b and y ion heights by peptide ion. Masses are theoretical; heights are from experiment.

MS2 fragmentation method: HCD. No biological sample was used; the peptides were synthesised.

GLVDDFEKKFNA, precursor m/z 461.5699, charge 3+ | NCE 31
606.798 (100) "y(10)^2+"
557.264 (76) "y(9)^2+"
499.751 (36) "y(8)^2+"
171.113 (26) "b(2)"
736.399 (22) "y(6)"
442.237 (21) "y(7)^2+"
479.261 (16) "y(4)"
1113.521 (13) "y(9)"
883.467 (13) "y(7)"
998.494 (12) "y(8)"
204.098 (11) "y(2)"
240.134 (5) "y(4)^2+"
351.166 (3) "y(3)"
270.181 (1) "b(3)"

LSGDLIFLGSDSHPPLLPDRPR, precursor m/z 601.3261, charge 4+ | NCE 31
772.402 (100) "y(14)^2+"
902.479 (76) "y(16)^2+"
601.988 (61) "y(16)^3+"
828.944 (55) "y(15)^2+"
373.172 (46) "b(4)"
530.817 (43) "y(9)^2+"
201.123 (40) "b(2)"
515.271 (26) "y(14)^3+"
552.965 (25) "y(15)^3+"
642.862 (22) "y(11)^2+"
486.256 (21) "b(5)"
639.683 (18) "y(17)^3+"
640.353 (17) "y(5)"
959.021 (16) "y(17)^2+"
743.892 (13) "y(13)^2+"
599.340 (10) "b(6)"
599.346 (10) "y(10)^2+"
700.376 (8) "y(12)^2+"
428.273 (8) "y(3)"
175.119 (8) "y(1)"
746.408 (6) "b(7)"
734.727 (6) "y(20)^3+"
496.264 (5) "y(13)^3+"
763.738 (5) "y(21)^3+"
258.145 (5) "b(3)"
482.290 (5) "y(8)^2+"
677.378 (5) "y(18)^3+"
214.640 (5) "y(3)^2+"
320.680 (3) "y(5)^2+"
377.222 (3) "y(6)^2+"
1060.626 (3) "y(9)"
272.172 (3) "y(2)"
428.911 (3) "y(11)^3+"
354.214 (2) "y(9)^3+"
720.362 (2) "b(14)^2+"
399.900 (1) "y(10)^3+"

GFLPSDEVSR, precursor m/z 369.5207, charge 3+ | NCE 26
361.219 (100) "y(3)"
395.190 (66) "y(7)^2+"
205.097 (63) "b(2)"
175.119 (56) "y(1)"
490.262 (51) "y(4)"
262.151 (51) "y(2)"
692.321 (48) "y(6)"
605.289 (34) "y(5)"
318.181 (13) "b(3)"
789.374 (9) "y(7)"

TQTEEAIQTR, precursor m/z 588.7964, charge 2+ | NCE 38
947.479 (100) "y(8)"
230.114 (56) "b(2)"
588.346 (44) "y(5)"
717.389 (44) "y(6)"
175.119 (40) "y(1)"
846.432 (36) "y(7)"
517.309 (24) "y(4)"
404.225 (22) "y(3)"
276.167 (9) "y(2)"